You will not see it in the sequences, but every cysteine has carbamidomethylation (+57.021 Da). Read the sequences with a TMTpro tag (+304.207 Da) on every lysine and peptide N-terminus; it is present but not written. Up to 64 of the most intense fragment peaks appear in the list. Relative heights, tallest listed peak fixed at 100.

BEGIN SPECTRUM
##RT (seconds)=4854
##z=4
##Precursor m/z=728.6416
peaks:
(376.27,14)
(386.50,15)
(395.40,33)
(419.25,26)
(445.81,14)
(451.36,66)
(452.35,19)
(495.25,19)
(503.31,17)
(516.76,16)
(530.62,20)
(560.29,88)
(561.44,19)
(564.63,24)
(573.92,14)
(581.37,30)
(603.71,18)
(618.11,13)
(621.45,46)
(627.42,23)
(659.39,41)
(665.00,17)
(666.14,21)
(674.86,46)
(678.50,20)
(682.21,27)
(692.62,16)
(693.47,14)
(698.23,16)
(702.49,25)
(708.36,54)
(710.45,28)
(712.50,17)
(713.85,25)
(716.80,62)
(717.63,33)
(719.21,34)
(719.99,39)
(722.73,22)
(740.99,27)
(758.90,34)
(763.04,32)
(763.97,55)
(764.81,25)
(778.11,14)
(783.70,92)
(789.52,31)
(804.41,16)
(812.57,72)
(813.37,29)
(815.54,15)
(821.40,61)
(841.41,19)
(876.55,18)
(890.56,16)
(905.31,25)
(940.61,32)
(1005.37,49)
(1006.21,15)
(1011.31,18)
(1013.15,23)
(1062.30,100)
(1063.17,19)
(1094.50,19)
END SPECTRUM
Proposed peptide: ASAAAAAGGGATGHPGGGQGAENPAGLK - 0.99
Modified residues: only the fixed ones
Elemental formula: C110[13C]14H201N35[15N]4O41
Theoretical neutral mass: 2910.5193 Da
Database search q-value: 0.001
From protein: Sperm-associated antigen 1 (SPAG1, Q07617)
Residues: 422-449
Measured neutral mass: 2910.537 Da
Residues whose order the peaks leave open: S2-H14, P15-G18, Q19-G20, G26-L27
Labelled peaks:
451.36 y1
621.45 y3
692.62 y4
789.52 y5
395.40 y5++
376.27 b1
678.50 b14++
812.57 b18++
905.31 b20++
940.61 b21++
1005.37 b22++
1062.30 b23++
452.35 y1 13C

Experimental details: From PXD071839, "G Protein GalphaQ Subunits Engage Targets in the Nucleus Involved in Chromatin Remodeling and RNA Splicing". Sample organism: Homo sapiens. Sample details: strain: HEK293A; material: cells; extract: streptavidin pulldown of biotinylated proteins; multiplexed conditions: Galphaq(Q209L)-TurboID, Galphaq(wild type)-TurboID, TurboID-CaaX control. Digestion protease: trypsin. Fragmentation by CID; spectra measured on Orbitrap Fusion. Fragment masses are of low resolution, good to about 0.5 m/z.